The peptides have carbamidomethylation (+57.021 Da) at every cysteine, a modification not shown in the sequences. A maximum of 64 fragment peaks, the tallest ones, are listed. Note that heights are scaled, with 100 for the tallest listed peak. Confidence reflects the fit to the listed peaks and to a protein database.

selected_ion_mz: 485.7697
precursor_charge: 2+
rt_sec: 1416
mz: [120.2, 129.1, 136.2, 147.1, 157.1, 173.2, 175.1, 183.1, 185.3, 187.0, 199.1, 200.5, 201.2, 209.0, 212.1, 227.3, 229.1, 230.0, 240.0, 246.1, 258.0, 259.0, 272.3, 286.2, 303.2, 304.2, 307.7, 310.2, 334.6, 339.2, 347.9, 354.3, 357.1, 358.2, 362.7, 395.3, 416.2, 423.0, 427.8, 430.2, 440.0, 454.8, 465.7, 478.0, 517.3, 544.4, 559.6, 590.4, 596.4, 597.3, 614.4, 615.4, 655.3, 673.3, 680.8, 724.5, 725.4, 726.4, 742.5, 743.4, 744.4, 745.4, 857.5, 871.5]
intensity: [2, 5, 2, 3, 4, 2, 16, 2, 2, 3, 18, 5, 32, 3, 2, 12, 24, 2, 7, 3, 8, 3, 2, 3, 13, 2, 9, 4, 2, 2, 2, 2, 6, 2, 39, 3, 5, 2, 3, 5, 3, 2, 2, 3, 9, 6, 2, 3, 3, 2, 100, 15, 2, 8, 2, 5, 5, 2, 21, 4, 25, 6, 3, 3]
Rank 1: VEQPTLQR [very strong]
Theoretical neutral mass: 969.5243 Da
Error: +0.5 ppm
Matched intensity: 63%
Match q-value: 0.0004
Order taken from the database: none
Marked peaks: 614.4 (y5) | 362.7 (y6-H2O^2) | 201.2 (a2) | 229.1 (b2) | 742.5 (y6) | 175.1 (y1) | 615.4 (y5 iso1) | 303.2 (y2) | 307.7 (y5^2) | 517.3 (y4) | 357.1 (b3) | 416.2 (y3) | 725.4 (y6-NH3) | 743.4 (y6 iso1) | 157.1 (y1-H2O) | 596.4 (y5-H2O) | 286.2 (y2-NH3) | 871.5 (y7) | 726.4 (y6-NH3 iso1) | 358.2 (b3 iso1)

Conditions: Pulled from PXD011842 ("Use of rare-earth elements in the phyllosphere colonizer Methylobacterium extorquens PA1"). Material from Methylorubrum extorquens PA1 was analysed. The peptides result from digestion with trypsin. Recorded with HCD fragmentation (instrument: Orbitrap Fusion). Fragments were measured at unit resolution, so match them within 0.5 m/z.